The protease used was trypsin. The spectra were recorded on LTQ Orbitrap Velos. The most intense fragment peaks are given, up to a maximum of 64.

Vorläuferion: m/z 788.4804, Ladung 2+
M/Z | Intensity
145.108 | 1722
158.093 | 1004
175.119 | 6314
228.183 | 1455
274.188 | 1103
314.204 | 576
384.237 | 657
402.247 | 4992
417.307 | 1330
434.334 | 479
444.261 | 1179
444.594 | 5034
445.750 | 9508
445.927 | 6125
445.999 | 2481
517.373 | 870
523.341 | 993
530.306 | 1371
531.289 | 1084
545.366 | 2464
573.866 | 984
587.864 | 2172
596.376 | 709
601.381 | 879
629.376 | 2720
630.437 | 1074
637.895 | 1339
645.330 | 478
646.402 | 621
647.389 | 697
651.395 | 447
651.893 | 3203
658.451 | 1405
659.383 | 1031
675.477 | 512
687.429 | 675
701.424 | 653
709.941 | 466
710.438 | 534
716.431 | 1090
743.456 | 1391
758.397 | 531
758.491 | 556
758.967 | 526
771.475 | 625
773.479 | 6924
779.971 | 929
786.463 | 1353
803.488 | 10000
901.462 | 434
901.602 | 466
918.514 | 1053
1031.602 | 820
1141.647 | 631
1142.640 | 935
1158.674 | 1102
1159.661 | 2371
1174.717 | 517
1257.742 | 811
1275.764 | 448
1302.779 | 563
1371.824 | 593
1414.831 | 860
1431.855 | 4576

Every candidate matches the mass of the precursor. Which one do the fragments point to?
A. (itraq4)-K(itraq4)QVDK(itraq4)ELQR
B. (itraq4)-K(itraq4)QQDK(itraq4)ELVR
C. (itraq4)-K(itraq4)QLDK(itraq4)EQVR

C, (itraq4)-K(itraq4)QLDK(itraq4)EQVR. Compare the matched b and y ions: 6 for A, 9 for B and 18 for C.

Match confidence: 0.99
Labelled peaks:
145.108	intact tag
158.093	y1-17
175.119	y1
274.188	y2
384.237	y3-18
402.247	y3
417.307	b1
517.373	a2
523.341	b5(2+)
530.306	int. K(itraq4)EQ
531.289	y4
545.366	b2
587.864	b6(2+)
629.376	int. QLDK(itraq4)
645.330	int. DK(itraq4)EQ
651.893	b7(2+)
658.451	b3
701.424	b8(2+)
773.479	b4
779.971	p-17(2+)
786.463	y5-17
803.488	y5
918.514	y6
1031.602	y7
1141.647	y8-18
1142.640	y8-17
1159.661	y8
1174.717	b6
1302.779	b7